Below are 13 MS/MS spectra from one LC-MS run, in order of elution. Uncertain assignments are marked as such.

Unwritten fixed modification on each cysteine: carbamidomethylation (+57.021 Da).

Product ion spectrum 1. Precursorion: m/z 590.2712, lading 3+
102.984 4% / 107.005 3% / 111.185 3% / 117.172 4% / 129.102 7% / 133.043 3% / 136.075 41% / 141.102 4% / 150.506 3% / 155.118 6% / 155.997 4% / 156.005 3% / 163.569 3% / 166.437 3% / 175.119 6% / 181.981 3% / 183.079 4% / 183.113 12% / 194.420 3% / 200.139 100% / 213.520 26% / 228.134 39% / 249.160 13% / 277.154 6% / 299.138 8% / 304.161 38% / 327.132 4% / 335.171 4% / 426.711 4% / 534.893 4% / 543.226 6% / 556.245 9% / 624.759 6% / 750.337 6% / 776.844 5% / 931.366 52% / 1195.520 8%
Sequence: NIIYYK(ac)CNTHDER at M+1, probability 40%
Marked peaks: 175.119 is y1, 304.161 is y2, 556.245 is y4, 931.366 is y7, 228.134 is b2, 200.139 is a2, 249.160 is internal IY-CO, 277.154 is internal IY, 299.138 is internal YY-CO, 327.132 is internal YY, 133.043 is imm C(cam), 136.075 is imm Y

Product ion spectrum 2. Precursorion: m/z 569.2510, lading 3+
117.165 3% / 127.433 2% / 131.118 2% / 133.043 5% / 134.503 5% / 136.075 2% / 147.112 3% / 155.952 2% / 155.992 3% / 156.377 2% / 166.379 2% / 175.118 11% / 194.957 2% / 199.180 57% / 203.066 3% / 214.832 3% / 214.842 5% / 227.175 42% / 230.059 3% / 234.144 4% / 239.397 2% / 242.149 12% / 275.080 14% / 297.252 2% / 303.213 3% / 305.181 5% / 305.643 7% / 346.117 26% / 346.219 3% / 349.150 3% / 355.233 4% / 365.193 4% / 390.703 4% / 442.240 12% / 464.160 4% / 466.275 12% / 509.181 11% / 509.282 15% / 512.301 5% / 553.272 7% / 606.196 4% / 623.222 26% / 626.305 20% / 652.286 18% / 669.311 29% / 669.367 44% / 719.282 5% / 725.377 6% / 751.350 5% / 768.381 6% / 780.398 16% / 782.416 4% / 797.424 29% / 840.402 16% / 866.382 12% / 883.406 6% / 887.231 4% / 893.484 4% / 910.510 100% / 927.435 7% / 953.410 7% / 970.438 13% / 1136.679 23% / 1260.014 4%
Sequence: CNAYNISDVCYK(carb)R, probability 90%
Molecular formula: C70H108N22O24S2
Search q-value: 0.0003
Species: Mus musculus
Marked peaks: 175.118 is y1, 346.219 is y2, 509.282 is y3, 669.311 is y4, 768.381 is y5, 883.406 is y6, 970.438 is y7, 275.080 is b2, 346.117 is b3, 509.181 is b4, 623.222 is b5, 652.286 is y4-NH3, 751.350 is y5-NH3, 866.382 is y6-NH3, 953.410 is y7-NH3, 606.196 is b5-NH3, 719.282 is b6-NH3, 133.043 is a1, 349.150 is internal NAY, 136.075 is imm Y

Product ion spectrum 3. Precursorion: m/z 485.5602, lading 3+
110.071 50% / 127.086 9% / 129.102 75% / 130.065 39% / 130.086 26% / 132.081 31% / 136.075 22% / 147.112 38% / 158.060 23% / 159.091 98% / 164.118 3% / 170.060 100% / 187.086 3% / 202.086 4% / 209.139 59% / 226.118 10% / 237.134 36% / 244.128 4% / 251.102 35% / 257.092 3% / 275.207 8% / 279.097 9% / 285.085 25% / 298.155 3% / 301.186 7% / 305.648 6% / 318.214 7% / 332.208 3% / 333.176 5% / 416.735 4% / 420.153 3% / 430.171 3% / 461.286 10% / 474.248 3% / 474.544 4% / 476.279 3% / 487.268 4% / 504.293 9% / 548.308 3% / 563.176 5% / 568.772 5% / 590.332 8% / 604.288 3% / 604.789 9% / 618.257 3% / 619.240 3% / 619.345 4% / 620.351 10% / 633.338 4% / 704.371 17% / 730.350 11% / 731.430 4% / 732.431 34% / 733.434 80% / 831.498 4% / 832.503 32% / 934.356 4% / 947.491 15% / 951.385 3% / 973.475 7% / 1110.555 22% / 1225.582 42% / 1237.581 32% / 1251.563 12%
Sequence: WDYDK(ac)NEWKK at M+1, probability 90%
Molecular formula: C68H92N16O20
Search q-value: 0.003
Species: Mus musculus
Marked peaks: 147.112 is y1, 275.207 is y2, 461.286 is y3, 590.332 is y4, 704.371 is y5, 129.102 is y1-H2O, 130.086 is y1-NH3, 136.075 is imm Y, 159.091 is imm W

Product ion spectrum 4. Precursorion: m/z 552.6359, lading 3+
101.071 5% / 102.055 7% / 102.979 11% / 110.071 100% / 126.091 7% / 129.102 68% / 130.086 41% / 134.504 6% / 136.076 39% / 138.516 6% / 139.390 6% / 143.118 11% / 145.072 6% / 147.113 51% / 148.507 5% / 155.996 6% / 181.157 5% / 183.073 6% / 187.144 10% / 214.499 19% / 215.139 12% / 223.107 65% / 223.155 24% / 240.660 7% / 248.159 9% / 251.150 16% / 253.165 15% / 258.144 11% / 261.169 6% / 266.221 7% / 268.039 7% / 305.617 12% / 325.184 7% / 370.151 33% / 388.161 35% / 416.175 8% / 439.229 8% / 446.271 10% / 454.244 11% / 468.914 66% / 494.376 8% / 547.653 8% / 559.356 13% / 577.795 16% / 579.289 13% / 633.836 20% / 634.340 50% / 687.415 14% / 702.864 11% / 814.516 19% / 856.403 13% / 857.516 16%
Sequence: IEDEQAIGIQLQK(carb)K, probability 40%
Marked peaks: 147.113 is y1, 446.271 is y3, 559.356 is y4, 687.415 is y5, 857.516 is y7, 856.403 is b8, 129.102 is y1-H2O, 130.086 is y1-NH3, 215.139 is a2, 101.071 is imm Q, 102.055 is imm E

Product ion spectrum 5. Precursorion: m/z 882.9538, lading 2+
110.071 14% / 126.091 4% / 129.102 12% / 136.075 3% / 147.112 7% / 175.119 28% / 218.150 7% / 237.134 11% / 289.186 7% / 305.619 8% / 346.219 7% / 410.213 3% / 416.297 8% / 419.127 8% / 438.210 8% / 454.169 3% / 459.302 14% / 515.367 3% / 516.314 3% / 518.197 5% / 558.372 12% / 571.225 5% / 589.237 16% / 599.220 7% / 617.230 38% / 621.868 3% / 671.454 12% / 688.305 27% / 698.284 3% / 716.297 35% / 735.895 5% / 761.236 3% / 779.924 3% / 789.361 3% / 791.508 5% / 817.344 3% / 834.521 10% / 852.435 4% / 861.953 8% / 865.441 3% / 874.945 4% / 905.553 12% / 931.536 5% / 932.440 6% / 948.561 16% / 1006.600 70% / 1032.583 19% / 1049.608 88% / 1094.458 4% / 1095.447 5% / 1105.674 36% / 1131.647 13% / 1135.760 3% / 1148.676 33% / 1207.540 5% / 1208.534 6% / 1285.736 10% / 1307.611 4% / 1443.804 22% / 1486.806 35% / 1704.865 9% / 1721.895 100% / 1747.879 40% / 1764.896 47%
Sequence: YDGGSHVTNYIVLK(carb)R, probability 90%
Molecular formula: C78H121N23O24
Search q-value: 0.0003
Species: Mus musculus
Marked peaks: 175.119 is y1, 346.219 is y2, 459.302 is y3, 558.372 is y4, 671.454 is y5, 834.521 is y6, 948.561 is y7, 1049.608 is y8, 1148.676 is y9, 1285.736 is y10, 1486.806 is y13, 617.230 is b6, 716.297 is b7, 817.344 is b8, 1094.458 is b10, 1207.540 is b11, 931.536 is y7-NH3, 1032.583 is y8-NH3, 1131.647 is y9-NH3, 599.220 is b6-H2O, 698.284 is b7-H2O, 589.237 is a6, 688.305 is a7, 1764.896 is precursor, 237.134 is internal HV, 110.071 is imm H, 136.075 is imm Y, 1208.534 is b11 isotope

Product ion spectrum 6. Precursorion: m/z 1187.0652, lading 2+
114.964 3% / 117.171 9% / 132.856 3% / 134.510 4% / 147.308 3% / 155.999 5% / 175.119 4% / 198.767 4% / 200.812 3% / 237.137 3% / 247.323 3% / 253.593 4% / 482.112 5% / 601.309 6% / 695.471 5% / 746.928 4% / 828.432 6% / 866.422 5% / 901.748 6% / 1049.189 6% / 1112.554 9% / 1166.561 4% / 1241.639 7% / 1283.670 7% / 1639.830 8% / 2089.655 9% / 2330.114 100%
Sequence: SMAEDTVDAAVK(ac)FHNLNAGPSR at M+1, probability 60%
Marked peaks: 175.119 is y1, 601.309 is y6, 828.432 is y8, 1112.554 is y10

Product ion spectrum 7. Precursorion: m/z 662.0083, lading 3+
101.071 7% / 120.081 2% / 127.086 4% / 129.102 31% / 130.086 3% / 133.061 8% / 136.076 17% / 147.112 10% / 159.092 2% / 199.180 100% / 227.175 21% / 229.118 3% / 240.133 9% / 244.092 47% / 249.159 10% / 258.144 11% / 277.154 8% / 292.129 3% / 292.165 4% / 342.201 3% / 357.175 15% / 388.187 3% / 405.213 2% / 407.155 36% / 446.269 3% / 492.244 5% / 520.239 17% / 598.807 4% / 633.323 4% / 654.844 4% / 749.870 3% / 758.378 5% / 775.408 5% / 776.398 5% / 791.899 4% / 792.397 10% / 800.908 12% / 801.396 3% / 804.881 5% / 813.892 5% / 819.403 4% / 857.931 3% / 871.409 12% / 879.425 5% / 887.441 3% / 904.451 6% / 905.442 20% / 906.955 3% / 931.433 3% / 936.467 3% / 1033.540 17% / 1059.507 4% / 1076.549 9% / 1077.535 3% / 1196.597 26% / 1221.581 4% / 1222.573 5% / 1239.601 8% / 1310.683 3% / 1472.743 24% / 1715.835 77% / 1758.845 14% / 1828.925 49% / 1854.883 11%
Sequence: ILDQYLYK(ac)EGWEKQ(deam)K, probability 65% or ILDQYLYK(ac)EGWEKQK at M+1, probability 15%
Marked peaks, assuming the first: 147.112 is y1, 776.398 is y6, 905.442 is y7, 879.425 is y13^2, 227.175 is b2, 342.201 is b3, 633.323 is b5, 129.102 is y1-H2O, 130.086 is y1-NH3, 258.144 is y4-H2O^2, 758.378 is y6-H2O, 1221.581 is y9-NH3, 199.180 is a2, 357.175 is internal LDQ, 405.213 is internal QYL, 407.155 is internal DQY, 520.239 is internal LDQY, 101.071 is imm Q, 136.076 is imm Y, 159.092 is imm W

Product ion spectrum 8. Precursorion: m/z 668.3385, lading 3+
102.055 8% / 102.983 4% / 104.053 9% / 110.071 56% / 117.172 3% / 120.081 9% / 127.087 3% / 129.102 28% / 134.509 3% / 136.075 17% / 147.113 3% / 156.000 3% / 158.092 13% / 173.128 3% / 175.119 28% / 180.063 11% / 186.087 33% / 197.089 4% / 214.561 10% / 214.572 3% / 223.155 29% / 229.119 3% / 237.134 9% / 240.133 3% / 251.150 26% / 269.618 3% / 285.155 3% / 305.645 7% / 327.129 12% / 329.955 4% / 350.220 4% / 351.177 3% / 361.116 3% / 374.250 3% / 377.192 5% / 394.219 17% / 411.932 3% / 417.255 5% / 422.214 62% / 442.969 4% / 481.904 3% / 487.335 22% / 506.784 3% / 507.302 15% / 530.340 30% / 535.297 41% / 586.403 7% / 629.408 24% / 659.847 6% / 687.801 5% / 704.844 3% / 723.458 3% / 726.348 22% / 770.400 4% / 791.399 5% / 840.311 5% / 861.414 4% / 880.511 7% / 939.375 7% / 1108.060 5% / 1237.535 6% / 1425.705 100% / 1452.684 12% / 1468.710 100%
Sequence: ANVHIPNDMMNHVLAK(carb)R, probability 85%
Molecular formula: C84H139N29O24S2
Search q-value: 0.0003
Species: Mus musculus
Marked peaks: 175.119 is y1, 417.255 is y3, 530.340 is y4, 629.408 is y5, 880.511 is y7, 1468.710 is y12, 791.399 is y13^2, 186.087 is b2, 285.155 is b3, 422.214 is b4, 535.297 is b5, 861.414 is b8, 1237.535 is b11, 687.801 is b12^2, 726.348 is y12-NH3^2, 158.092 is a2, 394.219 is a4, 507.302 is a5, 223.155 is internal HI-CO, 237.134 is internal VH, 251.150 is internal HI, 327.129 is internal PND, 350.220 is internal VHI, 351.177 is internal NVH, 361.116 is internal NDM, 104.053 is imm M, 110.071 is imm H

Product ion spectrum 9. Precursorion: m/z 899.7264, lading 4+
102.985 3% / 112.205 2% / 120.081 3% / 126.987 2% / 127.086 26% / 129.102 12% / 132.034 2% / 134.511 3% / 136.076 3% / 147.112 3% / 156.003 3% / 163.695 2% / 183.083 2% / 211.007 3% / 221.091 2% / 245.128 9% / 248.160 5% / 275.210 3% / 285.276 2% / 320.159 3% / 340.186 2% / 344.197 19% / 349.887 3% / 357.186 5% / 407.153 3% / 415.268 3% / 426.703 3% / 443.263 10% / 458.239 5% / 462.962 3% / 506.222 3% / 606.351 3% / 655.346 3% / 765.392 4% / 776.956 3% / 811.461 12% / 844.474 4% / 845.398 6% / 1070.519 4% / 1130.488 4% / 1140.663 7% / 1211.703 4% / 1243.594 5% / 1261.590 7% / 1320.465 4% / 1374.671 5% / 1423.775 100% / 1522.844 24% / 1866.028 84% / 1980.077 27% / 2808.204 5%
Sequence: YGVGEPLESESLIAK(ac)NPFVVPDAPKAPEVTAVTK at M+1, probability 85% or YGVGEPLESESLIAK(ac)N(deam)PFVVPDAPKAPEVTAVTK, probability 5%
Molecular formula: C164H260N38O52
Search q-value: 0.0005
Species: Mus musculus
Marked peaks, assuming the first: 147.112 is y1, 248.160 is y2, 844.474 is y8, 1140.663 is y11, 1211.703 is y12, 606.351 is y12^2, 1423.775 is y14, 1522.844 is y15, 811.461 is y16^2, 1866.028 is y18, 1980.077 is y19, 221.091 is b2, 320.159 is b3, 506.222 is b5, 845.398 is b8, 1261.590 is b12, 1374.671 is b13, 129.102 is y1-H2O, 655.346 is y13-NH3^2, 1130.488 is b11-H2O, 245.128 is internal PF, 340.186 is internal EPL, 344.197 is internal PFV, 443.263 is internal PFVV, 458.239 is internal NPFV, 120.081 is imm F, 136.076 is imm Y

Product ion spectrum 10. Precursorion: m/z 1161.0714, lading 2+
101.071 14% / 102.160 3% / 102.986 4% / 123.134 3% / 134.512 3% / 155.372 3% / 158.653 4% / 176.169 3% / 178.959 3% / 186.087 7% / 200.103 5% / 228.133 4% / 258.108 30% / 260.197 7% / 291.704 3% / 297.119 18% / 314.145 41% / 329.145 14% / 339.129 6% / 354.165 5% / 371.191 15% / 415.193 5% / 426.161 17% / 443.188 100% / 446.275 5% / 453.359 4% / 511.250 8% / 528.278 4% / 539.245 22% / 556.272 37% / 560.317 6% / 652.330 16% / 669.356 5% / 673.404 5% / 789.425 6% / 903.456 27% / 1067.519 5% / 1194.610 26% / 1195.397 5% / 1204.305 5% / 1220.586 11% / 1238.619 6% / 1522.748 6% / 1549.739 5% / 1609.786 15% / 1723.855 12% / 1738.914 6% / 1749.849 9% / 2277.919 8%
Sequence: NAQEILSDNVYK(ac)DDLNWLK at M+1, probability 90% or NAQEILSDN(deam)VYK(ac)DDLNWLK, probability 10%
Molecular formula: C103H158N26O35
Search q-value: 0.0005
Species: Mus musculus
Marked peaks, assuming the first: 260.197 is y2, 446.275 is y3, 560.317 is y4, 673.404 is y5, 903.456 is y7, 186.087 is b2, 314.145 is b3, 443.188 is b4, 556.272 is b5, 669.356 is b6, 297.119 is b3-NH3, 426.161 is b4-NH3, 539.245 is b5-NH3, 652.330 is b6-NH3, 415.193 is a4, 528.278 is a5, 200.103 is internal AQ, 228.133 is internal LN, 258.108 is internal QE, 329.145 is internal AQE, 371.191 is internal QEI, 101.071 is imm Q

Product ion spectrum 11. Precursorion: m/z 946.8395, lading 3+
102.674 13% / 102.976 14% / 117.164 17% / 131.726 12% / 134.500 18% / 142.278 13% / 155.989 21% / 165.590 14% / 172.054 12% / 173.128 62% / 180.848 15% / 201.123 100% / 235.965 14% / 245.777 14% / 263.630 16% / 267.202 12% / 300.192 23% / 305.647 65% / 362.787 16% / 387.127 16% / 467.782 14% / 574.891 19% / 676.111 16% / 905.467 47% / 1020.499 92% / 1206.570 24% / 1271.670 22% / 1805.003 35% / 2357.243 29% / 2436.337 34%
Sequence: SLVTLDGGK(ac)LIHVQKWN(deam)GQETTLTR at M+1, probability 60%
Marked peaks: 905.467 is y8, 1020.499 is y9, 1206.570 is y10, 201.123 is b2, 300.192 is b3, 173.128 is a2

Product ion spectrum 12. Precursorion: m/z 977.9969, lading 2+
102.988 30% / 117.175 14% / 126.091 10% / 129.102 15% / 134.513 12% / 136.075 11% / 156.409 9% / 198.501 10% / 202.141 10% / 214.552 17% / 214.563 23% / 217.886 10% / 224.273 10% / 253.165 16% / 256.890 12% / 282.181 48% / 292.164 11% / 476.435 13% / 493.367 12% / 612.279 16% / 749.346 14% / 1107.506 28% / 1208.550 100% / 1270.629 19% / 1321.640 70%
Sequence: VSIYK(ac)LTGAVMHYGNMK at M+1, probability 90%
Molecular formula: C88H140N22O24S2
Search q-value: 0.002
Marked peaks: 612.279 is y5, 749.346 is y6, 1107.506 is y10, 1208.550 is y11, 1321.640 is y12, 129.102 is y1-H2O, 282.181 is b3-H2O, 126.091 is imm K(ac)-NH3, 136.075 is imm Y

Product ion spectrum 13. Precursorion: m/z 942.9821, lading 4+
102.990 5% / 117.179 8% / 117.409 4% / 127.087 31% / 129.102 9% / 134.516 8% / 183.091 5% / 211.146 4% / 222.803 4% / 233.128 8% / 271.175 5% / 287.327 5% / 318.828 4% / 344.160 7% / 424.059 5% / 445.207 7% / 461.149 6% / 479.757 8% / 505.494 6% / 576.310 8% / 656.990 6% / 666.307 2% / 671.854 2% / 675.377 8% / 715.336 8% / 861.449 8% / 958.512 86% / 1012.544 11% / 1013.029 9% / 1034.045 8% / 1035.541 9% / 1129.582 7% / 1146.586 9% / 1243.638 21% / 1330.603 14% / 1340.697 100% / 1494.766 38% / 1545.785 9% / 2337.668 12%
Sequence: FGISDHIDSVCVVVK(ac)LPYTTPGPPSTPWVSNVTR at M+1, probability 90%
Molecular formula: C171H263N43O51S
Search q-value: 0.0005
Species: Mus musculus
Marked peaks: 576.310 is y5, 675.377 is y6, 861.449 is y7, 958.512 is y8, 479.757 is y8^2, 1146.586 is y10, 1243.638 is y11, 1340.697 is y12, 1494.766 is y14, 1035.541 is y19^2, 1330.603 is b12, 715.336 is b13^2, 211.146 is internal LP

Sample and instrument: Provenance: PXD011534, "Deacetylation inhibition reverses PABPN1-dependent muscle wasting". Sample organism: Mus musculus. The study asks how reduced PABPN1 levels cause muscle wasting by comparing proteome and acetylome of mouse muscles expressing shRNA against PABPN1 with control muscles. Acetylated peptides were enriched with anti-acetyl-lysine beads and analysed alongside total proteomes. Sample details: genotype: PABPN1 knockdown (shRNA); extract: acetyl-lysine peptide enrichment. Protease: trypsin. Data acquired on Q Exactive.